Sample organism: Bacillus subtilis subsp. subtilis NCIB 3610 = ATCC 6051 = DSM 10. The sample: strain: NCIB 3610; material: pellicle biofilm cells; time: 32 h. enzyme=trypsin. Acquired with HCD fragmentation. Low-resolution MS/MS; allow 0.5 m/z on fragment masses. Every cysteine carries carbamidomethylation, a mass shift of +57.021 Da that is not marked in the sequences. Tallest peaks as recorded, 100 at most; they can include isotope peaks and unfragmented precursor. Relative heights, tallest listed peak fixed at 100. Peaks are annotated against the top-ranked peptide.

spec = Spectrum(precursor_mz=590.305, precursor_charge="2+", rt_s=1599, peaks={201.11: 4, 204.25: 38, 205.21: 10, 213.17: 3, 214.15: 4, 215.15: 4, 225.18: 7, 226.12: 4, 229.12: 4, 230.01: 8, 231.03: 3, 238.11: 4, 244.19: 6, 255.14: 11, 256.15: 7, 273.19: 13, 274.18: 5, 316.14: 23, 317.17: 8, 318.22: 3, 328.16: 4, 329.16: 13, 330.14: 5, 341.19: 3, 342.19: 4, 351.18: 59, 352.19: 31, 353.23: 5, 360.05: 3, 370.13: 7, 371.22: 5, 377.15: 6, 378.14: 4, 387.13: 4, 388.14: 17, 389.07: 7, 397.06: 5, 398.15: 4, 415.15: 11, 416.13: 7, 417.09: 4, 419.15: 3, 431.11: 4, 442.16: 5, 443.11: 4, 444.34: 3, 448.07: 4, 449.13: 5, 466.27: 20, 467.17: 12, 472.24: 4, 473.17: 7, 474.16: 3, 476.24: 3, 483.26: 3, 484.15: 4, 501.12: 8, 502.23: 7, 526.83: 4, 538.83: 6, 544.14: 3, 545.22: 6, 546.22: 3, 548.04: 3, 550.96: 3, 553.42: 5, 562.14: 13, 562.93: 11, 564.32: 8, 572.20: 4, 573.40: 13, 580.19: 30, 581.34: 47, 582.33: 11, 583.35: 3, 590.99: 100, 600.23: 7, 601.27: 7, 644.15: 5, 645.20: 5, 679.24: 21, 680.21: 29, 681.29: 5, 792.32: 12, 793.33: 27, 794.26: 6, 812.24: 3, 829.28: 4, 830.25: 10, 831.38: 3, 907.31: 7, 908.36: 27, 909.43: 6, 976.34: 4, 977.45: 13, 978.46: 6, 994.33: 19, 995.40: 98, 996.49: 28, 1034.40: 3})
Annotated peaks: 204.25: y2; 351.18: y3; 466.27: y4; 580.19: y5; 679.24: y6; 792.32: y7; 994.33: y9; 273.19: b3; 388.14: b4; 501.12: b5; 600.23: b6; 829.28: b8; 415.15: b8²⁺; 449.13: y4-NH3; 977.45: y9-NH3; 255.14: b3-H2O; 370.13: b4-H2O; 483.26: b5-H2O; 484.15: b5-NH3; 360.05: a4; 562.14: y5-H2O or y10²⁺; 581.34: precursor-H2O²⁺; 978.46: y9-NH3+i
What it could be:
1. GKSDLVNDFGK (confident, 99%)
Mods: none; Chemical formula: C51H82N14O18; Monoisotopic mass: 1178.5932 Da; Matched intensity: 34%; Source protein: Pulcherriminic acid synthase (cypX, O34926); Protein's organism: Bacillus subtilis; Observed mass: 1178.595 Da; Stretches of unproven order: G1-K2, G10-K11